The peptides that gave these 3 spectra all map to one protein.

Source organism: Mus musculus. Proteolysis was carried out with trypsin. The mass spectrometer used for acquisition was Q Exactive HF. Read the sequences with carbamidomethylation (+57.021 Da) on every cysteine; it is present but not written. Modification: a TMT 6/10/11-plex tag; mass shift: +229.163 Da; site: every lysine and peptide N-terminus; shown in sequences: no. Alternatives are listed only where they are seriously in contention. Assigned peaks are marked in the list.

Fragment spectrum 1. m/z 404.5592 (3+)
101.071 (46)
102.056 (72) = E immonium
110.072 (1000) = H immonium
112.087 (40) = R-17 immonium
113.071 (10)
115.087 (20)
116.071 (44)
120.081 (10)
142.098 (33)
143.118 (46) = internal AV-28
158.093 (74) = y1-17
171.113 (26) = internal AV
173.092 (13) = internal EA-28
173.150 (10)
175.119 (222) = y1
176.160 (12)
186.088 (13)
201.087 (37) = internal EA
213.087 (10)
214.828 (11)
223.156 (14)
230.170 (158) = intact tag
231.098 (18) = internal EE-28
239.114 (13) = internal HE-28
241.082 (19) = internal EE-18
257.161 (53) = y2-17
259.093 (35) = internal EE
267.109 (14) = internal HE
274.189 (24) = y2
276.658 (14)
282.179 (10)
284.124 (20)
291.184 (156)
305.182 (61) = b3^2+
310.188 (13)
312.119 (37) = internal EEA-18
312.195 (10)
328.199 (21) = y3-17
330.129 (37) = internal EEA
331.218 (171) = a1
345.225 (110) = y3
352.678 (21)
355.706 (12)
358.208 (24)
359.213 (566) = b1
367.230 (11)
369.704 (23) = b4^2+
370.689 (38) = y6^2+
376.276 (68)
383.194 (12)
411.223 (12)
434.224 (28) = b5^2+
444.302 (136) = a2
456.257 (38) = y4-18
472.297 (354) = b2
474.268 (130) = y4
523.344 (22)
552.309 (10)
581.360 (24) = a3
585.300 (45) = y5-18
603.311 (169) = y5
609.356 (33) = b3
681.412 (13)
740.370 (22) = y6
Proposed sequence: ELHEEAVR (firm)

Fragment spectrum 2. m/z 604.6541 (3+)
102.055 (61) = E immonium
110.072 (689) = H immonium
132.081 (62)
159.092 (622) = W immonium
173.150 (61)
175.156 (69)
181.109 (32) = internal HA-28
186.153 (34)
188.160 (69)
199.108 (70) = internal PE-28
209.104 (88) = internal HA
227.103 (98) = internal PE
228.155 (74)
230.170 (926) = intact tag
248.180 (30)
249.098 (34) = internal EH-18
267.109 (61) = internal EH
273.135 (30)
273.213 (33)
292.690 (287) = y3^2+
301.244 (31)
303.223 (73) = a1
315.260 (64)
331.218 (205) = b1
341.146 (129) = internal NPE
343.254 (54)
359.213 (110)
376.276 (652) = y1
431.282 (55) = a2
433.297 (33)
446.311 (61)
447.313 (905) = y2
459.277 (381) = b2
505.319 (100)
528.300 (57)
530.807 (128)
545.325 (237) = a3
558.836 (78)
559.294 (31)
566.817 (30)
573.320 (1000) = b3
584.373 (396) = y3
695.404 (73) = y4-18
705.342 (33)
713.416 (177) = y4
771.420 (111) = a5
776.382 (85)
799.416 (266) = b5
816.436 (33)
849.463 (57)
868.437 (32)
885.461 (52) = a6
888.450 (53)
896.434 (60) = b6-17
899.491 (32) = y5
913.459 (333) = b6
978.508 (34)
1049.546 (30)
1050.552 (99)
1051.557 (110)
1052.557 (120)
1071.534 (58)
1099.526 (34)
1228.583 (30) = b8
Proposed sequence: TQNPENWEHAK (firm)

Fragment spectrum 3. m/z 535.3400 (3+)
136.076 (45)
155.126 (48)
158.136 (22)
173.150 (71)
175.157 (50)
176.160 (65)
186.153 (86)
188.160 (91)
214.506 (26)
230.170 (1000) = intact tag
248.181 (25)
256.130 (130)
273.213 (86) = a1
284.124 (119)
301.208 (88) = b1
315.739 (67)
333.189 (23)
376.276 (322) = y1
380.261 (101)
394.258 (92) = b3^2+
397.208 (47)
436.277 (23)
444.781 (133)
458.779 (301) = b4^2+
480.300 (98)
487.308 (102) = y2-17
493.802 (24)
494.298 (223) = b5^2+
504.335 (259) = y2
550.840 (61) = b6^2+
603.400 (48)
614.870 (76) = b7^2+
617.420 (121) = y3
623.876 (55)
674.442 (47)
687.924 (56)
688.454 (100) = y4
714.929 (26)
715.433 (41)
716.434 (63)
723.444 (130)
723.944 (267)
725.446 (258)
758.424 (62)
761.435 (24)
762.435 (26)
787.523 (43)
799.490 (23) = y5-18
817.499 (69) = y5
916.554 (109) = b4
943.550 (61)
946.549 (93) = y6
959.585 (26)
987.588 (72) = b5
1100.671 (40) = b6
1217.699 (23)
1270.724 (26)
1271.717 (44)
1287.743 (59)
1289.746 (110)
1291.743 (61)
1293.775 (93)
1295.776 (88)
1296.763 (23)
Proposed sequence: AKEEALQK (firm)

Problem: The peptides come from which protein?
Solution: Dystrophin (Dmd, P11531).